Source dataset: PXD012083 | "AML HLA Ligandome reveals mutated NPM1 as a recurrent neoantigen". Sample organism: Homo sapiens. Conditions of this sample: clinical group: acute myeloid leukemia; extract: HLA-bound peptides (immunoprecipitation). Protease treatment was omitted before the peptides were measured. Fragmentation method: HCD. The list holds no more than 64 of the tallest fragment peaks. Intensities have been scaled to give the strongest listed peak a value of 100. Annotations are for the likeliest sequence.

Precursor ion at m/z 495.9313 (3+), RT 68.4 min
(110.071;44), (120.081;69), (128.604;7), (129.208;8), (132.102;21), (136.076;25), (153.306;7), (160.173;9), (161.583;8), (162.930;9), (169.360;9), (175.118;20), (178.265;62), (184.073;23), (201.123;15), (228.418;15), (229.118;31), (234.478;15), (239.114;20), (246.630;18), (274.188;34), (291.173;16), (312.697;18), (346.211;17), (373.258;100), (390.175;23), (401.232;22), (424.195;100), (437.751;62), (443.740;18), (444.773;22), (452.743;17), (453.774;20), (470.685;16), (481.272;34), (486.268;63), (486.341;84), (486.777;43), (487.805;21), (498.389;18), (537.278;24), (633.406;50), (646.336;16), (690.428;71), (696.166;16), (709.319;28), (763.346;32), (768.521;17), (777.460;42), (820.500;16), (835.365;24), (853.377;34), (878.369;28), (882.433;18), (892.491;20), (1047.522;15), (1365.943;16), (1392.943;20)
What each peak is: 175.118 -> y1, 274.188 -> y2, 373.258 -> y3, 486.341 -> y4, 633.406 -> y5, 690.428 -> y6, 777.460 -> y7, 892.491 -> y8, 239.114 -> b2, 424.195 -> b4, 537.278 -> b5, 709.319 -> b7, 853.377 -> b9, 437.751 -> y8-H2O 2+, 390.175 -> b8-NH3 2+, 835.365 -> b9-H2O, 110.071 -> immonium H, 120.081 -> immonium F
Match: HTANLGDSGFLVVR - 99%
PTMs: none
Molecular formula: C65H104N20O20
Calculated mass: 1484.7736 Da
Cleavages seen: 11 of 13
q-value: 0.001
Protein: Protein phosphatase PTC7 homolog (PPTC7, Q8NI37)
Neutral mass: 1484.772 Da